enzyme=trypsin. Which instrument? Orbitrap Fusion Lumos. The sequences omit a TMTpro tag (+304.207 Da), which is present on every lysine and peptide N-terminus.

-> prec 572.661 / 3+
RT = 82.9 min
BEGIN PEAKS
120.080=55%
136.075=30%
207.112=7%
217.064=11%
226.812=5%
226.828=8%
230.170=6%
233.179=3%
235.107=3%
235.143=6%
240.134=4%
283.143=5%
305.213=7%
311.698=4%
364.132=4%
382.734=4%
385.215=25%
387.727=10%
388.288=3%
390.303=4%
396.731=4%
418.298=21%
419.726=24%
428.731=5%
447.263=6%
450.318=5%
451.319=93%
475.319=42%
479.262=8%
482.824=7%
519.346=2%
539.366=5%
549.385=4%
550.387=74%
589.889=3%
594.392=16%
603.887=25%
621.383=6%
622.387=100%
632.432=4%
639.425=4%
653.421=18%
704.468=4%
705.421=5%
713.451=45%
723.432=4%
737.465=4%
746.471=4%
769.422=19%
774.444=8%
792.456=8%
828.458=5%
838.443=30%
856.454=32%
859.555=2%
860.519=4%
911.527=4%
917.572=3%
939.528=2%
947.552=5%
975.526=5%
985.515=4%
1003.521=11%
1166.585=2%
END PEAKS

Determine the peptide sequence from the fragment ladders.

The precursor has m/z 572.661 and charge 3+, which gives a neutral mass of 1714.961 Da.

y series | from C-terminus | start H2O + H+ (19.018):
y1 451.319: +432.301 = K(+304.21)
y2 550.387: +99.068 = V
y3 713.451: +163.064 = Y
y4 860.519: +147.068 = F
y5 947.552: +87.033 = S
Intact peptide (MH+) less the final y ion: 768.42 = a stretch of undetermined residues

b ladder, starting at 1.007 for a proton, read from the N-terminus:
b1 418.298: +417.291 = L/I with the terminal +304.21
b2 475.319: +57.021 = G
b3 622.387: +147.068 = F
b4 769.422: +147.035 = M(+15.99)
b5 856.454: +87.032 = S
b6 1003.521: +147.067 = F
b7 1166.585: +163.064 = Y
From the last b ion to the whole peptide (MH+, less water): 531.37 = a gap that fits K(+304.21) + V (order open)

Answer: the peptide is LGFM(ox)SFYVK, with calculated mass 1714.961 Da. The steps do not tell L from I, so the letters chosen there are not shown by the ladders.

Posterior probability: 0.99
Fragment annotation: Imm-F 120.080 | Imm-Y 136.075 | SF-CO internal 207.112 | SF internal 235.107 | cleaved tag 305.213 | a1 390.303 | b1 418.298 | y1 451.319 | b2 475.319 | y2 550.387 | a3 594.392 | b3 622.387 | b4-CH4SO 705.421 | y3 713.451 | b4 769.422 | b5-CH4SO 792.456 | a5 828.458 | b5-H2O 838.443 | b5 856.454 | y4 860.519 | b6-CH4SO 939.528 | y5 947.552 | a6 975.526 | b6-H2O 985.515 | b6 1003.521 | b7 1166.585